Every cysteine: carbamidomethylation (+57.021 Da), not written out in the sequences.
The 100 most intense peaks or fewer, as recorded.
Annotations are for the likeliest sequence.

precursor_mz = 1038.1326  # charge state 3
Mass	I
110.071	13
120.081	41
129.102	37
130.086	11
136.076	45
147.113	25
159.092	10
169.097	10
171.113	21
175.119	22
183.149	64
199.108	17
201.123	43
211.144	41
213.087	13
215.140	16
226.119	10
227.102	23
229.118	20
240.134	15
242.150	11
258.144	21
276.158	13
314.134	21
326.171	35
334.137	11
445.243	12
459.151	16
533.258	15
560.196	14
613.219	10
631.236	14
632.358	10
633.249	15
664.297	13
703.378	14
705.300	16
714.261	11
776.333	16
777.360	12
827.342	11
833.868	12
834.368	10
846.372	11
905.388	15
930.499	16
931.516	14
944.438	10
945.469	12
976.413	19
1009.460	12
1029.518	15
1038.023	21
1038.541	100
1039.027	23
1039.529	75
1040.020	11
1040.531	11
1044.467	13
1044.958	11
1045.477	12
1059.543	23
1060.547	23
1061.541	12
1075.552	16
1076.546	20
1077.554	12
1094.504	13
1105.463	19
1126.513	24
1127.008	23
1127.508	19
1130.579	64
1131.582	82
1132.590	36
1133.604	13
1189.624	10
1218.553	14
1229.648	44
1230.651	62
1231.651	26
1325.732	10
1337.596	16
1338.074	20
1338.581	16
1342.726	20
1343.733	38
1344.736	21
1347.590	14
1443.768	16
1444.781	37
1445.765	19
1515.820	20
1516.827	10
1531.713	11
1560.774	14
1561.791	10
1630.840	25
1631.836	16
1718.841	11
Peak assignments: y1 = 147.11 | y2 = 276.16 | y5 = 533.26 | y7 = 705.30 | y8 = 776.33 | y9 = 905.39 | y10 = 976.41 | y11 = 1105.46 | y12 = 1218.55 | y13 = 1347.59 | y15 = 1531.71 | y21^2 = 1126.51 | y24^2 = 1337.60 | b2 = 229.12 | b3 = 326.17 | y1-18 = 129.10 | y1-17 = 130.09 | y2-18 = 258.14 | a2 = 201.12 | imm(H) = 110.07 | imm(F) = 120.08 | imm(W) = 159.09 | y21^2 M+1 = 1127.01 | y21^2 M+2 = 1127.51
Best match: DLPIFCDPNWDHAALEIEAEAGDAADEK
Certainty: almost certain, 99%
Modifications: only the fixed ones; Chemical formula: C135H198N34O49S; Monoisotopic mass: 3111.3768 Da; Error: -0.3 ppm; Intensity explained: 23%; Bonds covered: 15 of 27; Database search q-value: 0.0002; Neutral mass: 3111.376 Da

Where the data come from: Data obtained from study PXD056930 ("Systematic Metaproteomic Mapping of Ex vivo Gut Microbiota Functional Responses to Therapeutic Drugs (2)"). Sample details: organism: human gut metagenome; material: feces (ex vivo cultured gut microbiota). Proteolytic enzyme: trypsin. The measurements used Orbitrap Exploris 480 as the mass spectrometer and HCD for fragmentation.